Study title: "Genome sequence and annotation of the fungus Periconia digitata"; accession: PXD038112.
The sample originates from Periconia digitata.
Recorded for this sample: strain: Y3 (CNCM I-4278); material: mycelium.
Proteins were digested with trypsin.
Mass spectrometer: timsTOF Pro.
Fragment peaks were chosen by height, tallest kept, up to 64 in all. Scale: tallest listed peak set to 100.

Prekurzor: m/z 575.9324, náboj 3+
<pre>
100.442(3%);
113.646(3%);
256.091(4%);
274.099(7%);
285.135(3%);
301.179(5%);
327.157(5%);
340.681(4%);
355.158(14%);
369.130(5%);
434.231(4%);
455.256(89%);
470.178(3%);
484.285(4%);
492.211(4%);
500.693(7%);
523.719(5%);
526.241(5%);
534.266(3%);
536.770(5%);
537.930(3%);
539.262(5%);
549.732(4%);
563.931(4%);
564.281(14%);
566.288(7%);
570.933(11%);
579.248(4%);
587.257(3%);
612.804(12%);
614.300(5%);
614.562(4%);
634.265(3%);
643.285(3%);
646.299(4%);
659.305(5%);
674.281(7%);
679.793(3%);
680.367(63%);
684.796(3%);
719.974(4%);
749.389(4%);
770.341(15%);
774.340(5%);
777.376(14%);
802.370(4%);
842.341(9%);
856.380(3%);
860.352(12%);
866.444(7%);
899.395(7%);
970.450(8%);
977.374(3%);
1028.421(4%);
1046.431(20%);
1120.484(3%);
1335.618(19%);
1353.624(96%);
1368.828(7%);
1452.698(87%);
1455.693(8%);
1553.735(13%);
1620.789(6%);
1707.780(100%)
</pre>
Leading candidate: DGTVEDKDWPQPGPGK [99%]
Modified residues: none
Precursor mass error: -14.6 ppm
Matched intensity: 61%
Protein match: D-xylose 1-dehydrogenase (NADP(+), D-xylono-1,5-lactone-forming) (PDIGIT_LOCUS15147, A0A9W4XX53)
Neutral mass: 1724.775 Da
Residues the ladder does not order: D1-G2, D6-D8, P10-Q11, P14-K16
Identified fragments:
<pre>
100.442(3%) none;
113.646(3%) none;
256.091(4%) b3-H2O;
274.099(7%) b3;
285.135(3%) none;
301.179(5%) y3;
327.157(5%) none;
340.681(4%) y7^2;
355.158(14%) b4-H2O;
369.130(5%) none;
434.231(4%) none;
455.256(89%) y5;
470.178(3%) none;
484.285(4%) none;
492.211(4%) none;
500.693(7%) none;
523.719(5%) b9^2;
526.241(5%) none;
534.266(3%) none;
536.770(5%) none;
537.930(3%) none;
539.262(5%) none;
549.732(4%) none;
563.931(4%) none;
564.281(14%) none;
566.288(7%) y6-NH3;
570.933(11%) none;
579.248(4%) none;
587.257(3%) none;
612.804(12%) y11^2;
614.300(5%) none;
614.562(4%) none;
634.265(3%) none;
643.285(3%) none;
646.299(4%) none;
659.305(5%) none;
674.281(7%) none;
679.793(3%) none;
680.367(63%) y7;
684.796(3%) b12^2;
719.974(4%) none;
749.389(4%) none;
770.341(15%) none;
774.340(5%) none;
777.376(14%) y14^2;
802.370(4%) none;
842.341(9%) b8-H2O;
856.380(3%) none;
860.352(12%) b8;
866.444(7%) y8;
899.395(7%) none;
970.450(8%) none;
977.374(3%) none;
1028.421(4%) b9-H2O;
1046.431(20%) b9;
1120.484(3%) none;
1335.618(19%) y12-H2O;
1353.624(96%) y12;
1368.828(7%) none;
1452.698(87%) y13;
1455.693(8%) none;
1553.735(13%) y14;
1620.789(6%) none;
1707.780(100%) none
</pre>